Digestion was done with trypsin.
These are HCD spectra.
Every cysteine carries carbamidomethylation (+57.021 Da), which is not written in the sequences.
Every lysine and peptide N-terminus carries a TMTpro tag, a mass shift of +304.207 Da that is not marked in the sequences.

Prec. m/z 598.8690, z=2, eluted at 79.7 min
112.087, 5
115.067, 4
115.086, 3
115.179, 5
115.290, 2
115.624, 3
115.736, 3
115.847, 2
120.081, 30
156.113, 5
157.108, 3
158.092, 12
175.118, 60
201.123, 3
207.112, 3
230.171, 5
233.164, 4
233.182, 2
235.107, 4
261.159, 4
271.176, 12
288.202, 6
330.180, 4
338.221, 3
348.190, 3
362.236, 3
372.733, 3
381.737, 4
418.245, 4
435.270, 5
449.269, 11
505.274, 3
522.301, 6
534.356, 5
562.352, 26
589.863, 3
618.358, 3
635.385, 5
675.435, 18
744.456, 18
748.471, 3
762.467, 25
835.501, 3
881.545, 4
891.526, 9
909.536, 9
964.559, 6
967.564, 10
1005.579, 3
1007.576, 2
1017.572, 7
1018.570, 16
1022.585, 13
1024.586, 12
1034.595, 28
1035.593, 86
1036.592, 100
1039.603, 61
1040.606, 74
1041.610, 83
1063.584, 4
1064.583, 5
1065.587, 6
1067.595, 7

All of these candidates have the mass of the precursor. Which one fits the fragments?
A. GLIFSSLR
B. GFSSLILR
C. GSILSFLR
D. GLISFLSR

GSILSFLR, candidate C. For the b and y ions, the match counts are 5 for A, 5 for B, 13 for C and 5 for D.

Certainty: 99%
Peak annotations:
- y1, 175.118
- y2, 288.202
- y3, 435.270
- y4, 522.301
- y5, 635.385
- y6, 748.471
- y7, 835.501
- b1, 362.236
- b2, 449.269
- b3, 562.352
- b4, 675.435
- b5, 762.467
- b6, 909.536
- y1-H2O, 157.108
- y1-NH3, 158.092
- y2-NH3, 271.176
- y3-NH3, 418.245
- y4-NH3, 505.274
- y5-NH3, 618.358
- b5-H2O, 744.456
- b6-H2O, 891.526
- a3, 534.356
- a6, 881.545
- prec-H2O 2+, 589.863
- LSF-H2O internal, 330.180
- LSF internal, 348.190
- imm(R-NH3), 112.087
- imm(F), 120.081